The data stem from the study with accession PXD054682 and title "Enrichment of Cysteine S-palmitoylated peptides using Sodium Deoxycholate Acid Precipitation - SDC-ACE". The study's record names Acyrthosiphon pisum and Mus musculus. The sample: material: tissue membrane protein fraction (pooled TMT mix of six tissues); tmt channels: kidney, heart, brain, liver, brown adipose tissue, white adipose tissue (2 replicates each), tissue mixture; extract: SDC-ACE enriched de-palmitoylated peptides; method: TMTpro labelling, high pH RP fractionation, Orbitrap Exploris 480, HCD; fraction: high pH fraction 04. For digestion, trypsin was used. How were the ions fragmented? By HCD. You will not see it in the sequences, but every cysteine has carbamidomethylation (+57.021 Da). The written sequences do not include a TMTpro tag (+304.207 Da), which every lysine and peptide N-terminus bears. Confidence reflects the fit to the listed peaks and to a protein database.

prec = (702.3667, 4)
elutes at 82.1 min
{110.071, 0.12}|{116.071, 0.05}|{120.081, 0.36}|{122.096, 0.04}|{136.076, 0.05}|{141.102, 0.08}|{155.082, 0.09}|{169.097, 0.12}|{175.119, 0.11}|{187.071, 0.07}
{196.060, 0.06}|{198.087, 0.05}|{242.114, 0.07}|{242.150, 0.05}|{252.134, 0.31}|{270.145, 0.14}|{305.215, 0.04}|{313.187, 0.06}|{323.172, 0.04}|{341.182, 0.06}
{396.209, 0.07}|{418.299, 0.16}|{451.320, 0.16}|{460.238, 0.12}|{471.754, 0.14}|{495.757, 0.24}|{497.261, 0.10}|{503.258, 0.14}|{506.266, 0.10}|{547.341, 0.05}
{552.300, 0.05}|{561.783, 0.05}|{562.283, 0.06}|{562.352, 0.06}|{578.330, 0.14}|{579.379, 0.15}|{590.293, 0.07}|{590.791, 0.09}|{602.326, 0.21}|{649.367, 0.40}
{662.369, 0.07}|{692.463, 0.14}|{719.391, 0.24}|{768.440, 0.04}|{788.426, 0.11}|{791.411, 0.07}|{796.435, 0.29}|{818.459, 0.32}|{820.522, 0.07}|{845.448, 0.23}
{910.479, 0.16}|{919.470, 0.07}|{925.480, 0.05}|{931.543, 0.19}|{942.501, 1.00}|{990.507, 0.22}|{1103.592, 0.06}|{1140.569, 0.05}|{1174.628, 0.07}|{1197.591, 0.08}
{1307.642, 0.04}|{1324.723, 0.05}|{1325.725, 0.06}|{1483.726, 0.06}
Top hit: ICAFNTEGVGEPATIPGSVVAQER - 0.99
PTMs: only the fixed ones; Chemical formula: C115[13C]7H197N31[15N]2O40S; Precursor mass error: +3.0 ppm; Matched intensity: 58%; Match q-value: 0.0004; Protein match: Titin (Ttn, A2ASS6); Position in protein: 26867-26890; Organism: Mus musculus; Neutral mass: 2805.438 Da
Explained peaks:
{110.071, 0.12} = none|{116.071, 0.05} = none|{120.081, 0.36} = immonium F|{122.096, 0.04} = none|{136.076, 0.05} = none|{141.102, 0.08} = PA-CO internal|{155.082, 0.09} = PG internal|{169.097, 0.12} = PA internal|{175.119, 0.11} = y1|{187.071, 0.07} = EG internal
{196.060, 0.06} = none|{198.087, 0.05} = none|{242.114, 0.07} = PGS internal|{242.150, 0.05} = none|{252.134, 0.31} = y4^2|{270.145, 0.14} = PAT internal|{305.215, 0.04} = intact tag|{313.187, 0.06} = none|{323.172, 0.04} = none|{341.182, 0.06} = PGSV internal
{396.209, 0.07} = none|{418.299, 0.16} = b1|{451.320, 0.16} = none|{460.238, 0.12} = none|{471.754, 0.14} = y9^2|{495.757, 0.24} = none|{497.261, 0.10} = none|{503.258, 0.14} = y4|{506.266, 0.10} = none|{547.341, 0.05} = none
{552.300, 0.05} = none|{561.783, 0.05} = none|{562.283, 0.06} = none|{562.352, 0.06} = none|{578.330, 0.14} = b2|{579.379, 0.15} = none|{590.293, 0.07} = none|{590.791, 0.09} = none|{602.326, 0.21} = y5|{649.367, 0.40} = b3
{662.369, 0.07} = none|{692.463, 0.14} = none|{719.391, 0.24} = none|{768.440, 0.04} = a4|{788.426, 0.11} = y7|{791.411, 0.07} = none|{796.435, 0.29} = b4|{818.459, 0.32} = none|{820.522, 0.07} = none|{845.448, 0.23} = y8
{910.479, 0.16} = b5|{919.470, 0.07} = none|{925.480, 0.05} = y9-NH3|{931.543, 0.19} = none|{942.501, 1.00} = y9|{990.507, 0.22} = none|{1103.592, 0.06} = none|{1140.569, 0.05} = b7|{1174.628, 0.07} = none|{1197.591, 0.08} = b8
{1307.642, 0.04} = none|{1324.723, 0.05} = y13|{1325.725, 0.06} = y13 iso1|{1483.726, 0.06} = none
Another precursor seems to contribute: IEDEQALALQLQK (3+, m/z 703.08): y1 451.320, b2 547.341, y2 579.379, b3 662.369, y3 692.463, b4 791.411, y4 820.522, b5 919.470, b6 990.507, b7 1103.592, b8 1174.628